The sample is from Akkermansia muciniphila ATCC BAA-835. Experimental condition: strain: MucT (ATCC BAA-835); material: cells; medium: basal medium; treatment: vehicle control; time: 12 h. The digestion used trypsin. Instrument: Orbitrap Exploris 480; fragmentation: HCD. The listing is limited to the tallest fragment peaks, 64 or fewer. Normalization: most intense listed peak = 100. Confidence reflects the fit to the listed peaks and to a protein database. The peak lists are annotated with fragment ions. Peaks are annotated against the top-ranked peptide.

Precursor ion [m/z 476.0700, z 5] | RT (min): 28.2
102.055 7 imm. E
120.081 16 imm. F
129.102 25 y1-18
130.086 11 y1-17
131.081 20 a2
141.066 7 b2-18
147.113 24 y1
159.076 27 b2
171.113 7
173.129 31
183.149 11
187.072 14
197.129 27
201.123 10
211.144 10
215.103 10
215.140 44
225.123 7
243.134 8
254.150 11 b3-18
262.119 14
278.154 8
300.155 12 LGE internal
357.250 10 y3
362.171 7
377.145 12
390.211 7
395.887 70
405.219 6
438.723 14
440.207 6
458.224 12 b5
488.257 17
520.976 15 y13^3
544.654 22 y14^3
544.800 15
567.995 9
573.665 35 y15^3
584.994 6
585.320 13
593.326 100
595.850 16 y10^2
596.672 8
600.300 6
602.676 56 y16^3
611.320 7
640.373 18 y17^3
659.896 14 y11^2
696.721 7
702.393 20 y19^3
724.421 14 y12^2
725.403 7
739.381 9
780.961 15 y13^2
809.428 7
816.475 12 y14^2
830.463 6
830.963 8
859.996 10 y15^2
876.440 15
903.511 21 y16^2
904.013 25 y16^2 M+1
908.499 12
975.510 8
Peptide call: ASLGEISSALEKHFGRHKAPIK (prob. 0.99)
PTMs: none
Molecular formula: C106H174N32O30
Mass error: +2.6 ppm
Matched intensity: 45%
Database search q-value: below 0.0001
Precursor neutral mass: 2375.314 Da
Order not shown by the fragments: A1-S2, G4-E5, H13-A19, P20-I21
Another precursor seems to contribute: ELPLVHQYAVMK (3+, m/z 476.60): b2 243.13, y2 278.15, y5 611.32, y6 739.38, y7 876.44, y8 975.51